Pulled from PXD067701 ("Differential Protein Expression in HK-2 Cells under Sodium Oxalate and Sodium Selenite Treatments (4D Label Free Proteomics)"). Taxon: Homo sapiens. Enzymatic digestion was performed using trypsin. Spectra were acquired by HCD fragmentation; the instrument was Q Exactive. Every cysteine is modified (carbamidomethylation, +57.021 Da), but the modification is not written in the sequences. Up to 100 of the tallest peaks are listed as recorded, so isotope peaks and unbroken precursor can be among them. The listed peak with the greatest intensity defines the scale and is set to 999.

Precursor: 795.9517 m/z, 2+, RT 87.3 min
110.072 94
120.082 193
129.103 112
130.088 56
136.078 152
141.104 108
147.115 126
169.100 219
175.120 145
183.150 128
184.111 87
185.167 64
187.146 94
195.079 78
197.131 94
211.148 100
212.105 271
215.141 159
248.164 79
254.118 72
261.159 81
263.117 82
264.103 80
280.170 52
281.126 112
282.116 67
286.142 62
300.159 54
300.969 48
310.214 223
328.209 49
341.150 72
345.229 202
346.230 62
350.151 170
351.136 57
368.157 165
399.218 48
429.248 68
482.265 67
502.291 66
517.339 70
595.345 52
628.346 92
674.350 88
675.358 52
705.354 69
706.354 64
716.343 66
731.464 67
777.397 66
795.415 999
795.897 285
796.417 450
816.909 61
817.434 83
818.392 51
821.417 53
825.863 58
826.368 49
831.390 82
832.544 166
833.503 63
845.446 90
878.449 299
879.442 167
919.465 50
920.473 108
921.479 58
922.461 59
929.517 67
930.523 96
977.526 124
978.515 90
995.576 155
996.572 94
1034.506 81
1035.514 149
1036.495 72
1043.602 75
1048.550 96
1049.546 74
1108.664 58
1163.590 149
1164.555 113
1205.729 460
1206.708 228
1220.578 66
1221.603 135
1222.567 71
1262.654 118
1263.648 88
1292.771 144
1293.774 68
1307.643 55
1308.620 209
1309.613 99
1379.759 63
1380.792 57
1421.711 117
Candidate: NPSSPLYTTLGVITK
Assignment confidence: 99%
Other contenders: -
Elemental formula: C72H119N17O23 | Calculated monoisotopic mass: 1589.8665 Da | Precursor error: +14.1 ppm | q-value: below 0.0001 | Source protein: Ribosome biogenesis protein NSA2 homolog (NSA2, O95478) | Species: Homo sapiens | Measured neutral mass: 1589.889 Da
Interpreted peaks: 1205.729 (y11), 212.105 (b2), 368.157 (b4-H2O), 995.576 (y9), 136.078 (immonium Y), 1292.771 (y12), 147.115 (y1), 281.126 (b3-H2O), 129.103 (y1-H2O), 996.572 (y9 isotope), 184.111 (a2), 248.164 (y2), 195.079 (b2-NH3), 517.339 (y5), 1293.774 (y12 isotope), 282.116 (b3-NH3), 731.464 (y7), 482.265 (int PSSPL), 1379.759 (y13), 1108.664 (y10), 130.088 (y1-NH3)